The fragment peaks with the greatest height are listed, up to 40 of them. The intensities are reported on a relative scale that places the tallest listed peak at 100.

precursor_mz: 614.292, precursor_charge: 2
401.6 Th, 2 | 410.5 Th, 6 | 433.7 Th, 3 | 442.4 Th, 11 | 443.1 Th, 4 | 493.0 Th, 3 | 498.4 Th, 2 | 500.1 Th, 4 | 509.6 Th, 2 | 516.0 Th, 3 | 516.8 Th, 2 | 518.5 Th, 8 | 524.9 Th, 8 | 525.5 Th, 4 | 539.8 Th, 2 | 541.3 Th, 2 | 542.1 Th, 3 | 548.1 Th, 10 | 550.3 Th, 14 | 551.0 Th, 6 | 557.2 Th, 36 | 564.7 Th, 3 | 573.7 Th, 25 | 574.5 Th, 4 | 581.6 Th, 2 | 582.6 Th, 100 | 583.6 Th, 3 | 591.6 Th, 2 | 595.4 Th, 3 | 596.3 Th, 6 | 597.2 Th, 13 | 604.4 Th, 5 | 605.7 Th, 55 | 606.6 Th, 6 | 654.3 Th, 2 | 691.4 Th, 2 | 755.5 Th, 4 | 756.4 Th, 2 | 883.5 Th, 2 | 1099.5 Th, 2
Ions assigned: 755.5 (y6+) | 442.4 (y7++) | 557.2 (y9++ or b5-NH3+) | 605.7 (p-H2O++) | 756.4 (y6+ isotope)
Plausible peptides:
1) DNDKTRFM(+15.99)GK, probability 99%
Monoisotopic mass: 1226.5714 Da
Share of listed intensity explained: 29%
Measured neutral mass: 1226.569 Da

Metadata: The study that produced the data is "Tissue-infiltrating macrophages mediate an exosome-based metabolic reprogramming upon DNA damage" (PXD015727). The sample material stems from Mus musculus. Conditions of this sample: run type: fraction series; material: bone marrow-derived macrophage conditioned medium; medium: serum-free medium; time: 24 hours culture; extract: SDS-PAGE gel slices, in-gel trypsin digest. enzyme=trypsin. Data acquired on LTQ Orbitrap. Fragment masses are of low resolution, good to about 0.5 m/z.